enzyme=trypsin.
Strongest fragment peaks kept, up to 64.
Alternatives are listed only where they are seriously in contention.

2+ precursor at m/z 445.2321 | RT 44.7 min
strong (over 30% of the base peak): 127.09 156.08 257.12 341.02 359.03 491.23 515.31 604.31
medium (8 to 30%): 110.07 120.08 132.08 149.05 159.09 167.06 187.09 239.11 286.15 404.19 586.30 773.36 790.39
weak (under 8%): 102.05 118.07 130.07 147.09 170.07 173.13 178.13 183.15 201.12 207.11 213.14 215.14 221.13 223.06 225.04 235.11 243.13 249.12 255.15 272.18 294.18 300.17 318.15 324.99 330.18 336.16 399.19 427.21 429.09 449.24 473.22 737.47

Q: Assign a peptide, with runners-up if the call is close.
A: VWLSFTH
Reliability: confident

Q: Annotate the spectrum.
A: 156.08 is y(1) | 257.12 is y(2) | 404.19 is y(3) | 491.23 is y(4) | 604.31 is y(5) | 790.39 is y(6) | 286.15 is b(2) | 239.11 is y(2)-18 | 473.22 is y(4)-18 | 586.30 is y(5)-18 | 173.13 is internal LS-28 | 201.12 is internal LS | 207.11 is internal SF-28 | 221.13 is internal FT-28 | 235.11 is internal SF | 249.12 is internal FT | 272.18 is internal WL-28 | 300.17 is internal WL | 318.15 is internal SFT-18 | 336.16 is internal SFT | 449.24 is internal LSFT | 110.07 is imm. H | 120.08 is imm. F | 159.09 is imm. W

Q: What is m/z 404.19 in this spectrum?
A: Assignment for m/z 404.19: y(3), i.e. the last 3 residues (FTH), charge 1+.